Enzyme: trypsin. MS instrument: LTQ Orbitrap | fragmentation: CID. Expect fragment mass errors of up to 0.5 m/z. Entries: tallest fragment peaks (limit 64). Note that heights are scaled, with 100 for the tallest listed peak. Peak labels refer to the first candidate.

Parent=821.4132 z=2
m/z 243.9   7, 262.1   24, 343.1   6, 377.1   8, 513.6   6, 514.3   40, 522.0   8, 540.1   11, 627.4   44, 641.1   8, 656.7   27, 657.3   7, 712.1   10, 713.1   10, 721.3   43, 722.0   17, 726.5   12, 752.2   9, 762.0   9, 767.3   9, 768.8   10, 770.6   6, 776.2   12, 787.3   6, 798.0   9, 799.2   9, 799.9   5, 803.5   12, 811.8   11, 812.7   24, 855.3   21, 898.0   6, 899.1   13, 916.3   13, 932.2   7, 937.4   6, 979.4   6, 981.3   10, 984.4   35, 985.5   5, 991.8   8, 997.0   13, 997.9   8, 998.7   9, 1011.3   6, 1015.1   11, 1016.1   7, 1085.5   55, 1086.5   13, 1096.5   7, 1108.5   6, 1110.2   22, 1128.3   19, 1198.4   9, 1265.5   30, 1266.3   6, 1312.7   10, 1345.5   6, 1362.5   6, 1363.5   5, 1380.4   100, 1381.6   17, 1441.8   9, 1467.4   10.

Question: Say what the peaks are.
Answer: {"y2": 262.1, "y3": 377.1, "y4": 514.3, "y5": 627.4, "y6": 726.5, "y7": 855.3, "y8": 984.4, "y9": 1085.5, "y10": 1198.4, "y11": 1312.7, "y11²⁺": 656.7, "y12": 1441.8, "y12²⁺": 721.3, "b7": 787.3, "b8": 916.3, "b10": 1128.3, "b11": 1265.5, "b12": 1380.4, "b13": 1467.4, "y13-H2O²⁺": 762.0, "b5-NH3": 540.1, "b6-NH3": 641.1, "b12-H2O": 1362.5, "prec-H2O²⁺": 812.7, "y8 iso1": 985.5, "y9 iso1": 1086.5, "b11 iso1": 1266.3, "b12 iso1": 1381.6}

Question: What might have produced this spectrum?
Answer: TVENLTEEVLHDSR
Reliability: very high, 99%